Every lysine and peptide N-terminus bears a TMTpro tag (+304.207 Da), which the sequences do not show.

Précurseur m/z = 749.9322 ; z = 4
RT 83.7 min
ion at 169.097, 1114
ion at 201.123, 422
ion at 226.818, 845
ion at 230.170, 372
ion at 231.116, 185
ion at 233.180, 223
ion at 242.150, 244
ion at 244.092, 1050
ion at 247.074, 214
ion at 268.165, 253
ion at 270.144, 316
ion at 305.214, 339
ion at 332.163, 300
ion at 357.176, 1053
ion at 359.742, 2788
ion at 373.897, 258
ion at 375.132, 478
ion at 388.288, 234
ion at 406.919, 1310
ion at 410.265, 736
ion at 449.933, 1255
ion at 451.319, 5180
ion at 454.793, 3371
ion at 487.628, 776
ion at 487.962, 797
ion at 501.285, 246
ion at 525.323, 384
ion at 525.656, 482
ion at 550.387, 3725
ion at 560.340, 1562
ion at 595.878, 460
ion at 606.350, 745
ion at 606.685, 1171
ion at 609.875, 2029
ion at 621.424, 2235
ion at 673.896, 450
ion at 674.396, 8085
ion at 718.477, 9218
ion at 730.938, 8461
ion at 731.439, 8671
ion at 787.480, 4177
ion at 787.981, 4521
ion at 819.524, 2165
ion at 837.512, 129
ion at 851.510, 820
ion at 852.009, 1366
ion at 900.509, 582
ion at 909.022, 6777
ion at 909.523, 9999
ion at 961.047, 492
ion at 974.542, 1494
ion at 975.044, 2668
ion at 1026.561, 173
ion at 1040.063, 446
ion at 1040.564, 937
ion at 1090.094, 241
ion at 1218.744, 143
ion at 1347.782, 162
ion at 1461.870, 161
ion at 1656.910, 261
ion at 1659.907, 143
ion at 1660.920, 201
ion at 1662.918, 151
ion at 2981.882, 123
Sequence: GNKPNVELIQDMMVTPAVK - 99%
Protein: Cytochrome c domain-containing protein (Bd1611, Q6MML6); Taxon: Bdellovibrio bacteriovorus; Order not fixed by the main ion series: G1-K3, P4-N5
Assigned peaks: 909.523 = b11^2+ 13C; 718.477 = y4; 731.439 = b8^2+ 13C; 730.938 = b8^2+; 674.396 = b7^2+; 909.022 = b11^2+; 451.319 = y1; 787.981 = b9^2+ 13C; 787.480 = b9^2+; 550.387 = y2; 454.793 = b3^2+; 359.742 = y4^2+; 975.044 = b12^2+ 13C; 621.424 = y3; 819.524 = y5; 609.875 = b6^2+; 560.340 = b5^2+; 974.542 = b12^2+; 852.009 = b10^2+ 13C; 169.097 = internal PA; 357.176 = internal IQD; 244.092 = internal QD; 1040.564 = b13^2+ 13C; 851.510 = b10^2+; 410.265 = y5^2+; 900.509 = b11-NH3^2+; 375.132 = internal QDM; 1040.063 = b13^2+; 201.123 = internal VT; 525.323 = y7^2+; 305.214 = cleaved tag; 270.144 = internal TPA; 332.163 = internal MVT; 268.165 = internal PAV; 242.150 = internal IQ; 247.074 = internal DM; 231.116 = internal MV; 1347.782 = b7; 1218.744 = b6

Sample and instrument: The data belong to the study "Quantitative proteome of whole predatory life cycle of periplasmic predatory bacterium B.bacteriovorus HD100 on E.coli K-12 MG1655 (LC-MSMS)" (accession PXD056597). organism=Bdellovibrio bacteriovorus HD100. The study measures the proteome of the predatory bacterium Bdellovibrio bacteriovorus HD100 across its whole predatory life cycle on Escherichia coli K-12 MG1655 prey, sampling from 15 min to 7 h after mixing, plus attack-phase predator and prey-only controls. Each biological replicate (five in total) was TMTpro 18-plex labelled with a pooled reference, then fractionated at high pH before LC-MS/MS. Sample details: strain: HD100 and K-12 MG1655; material: cell pellet; genotype: wild type; medium: Ca/HEPES buffer. The digest was prepared with trypsin. Mass spectrometer: Orbitrap Fusion Lumos.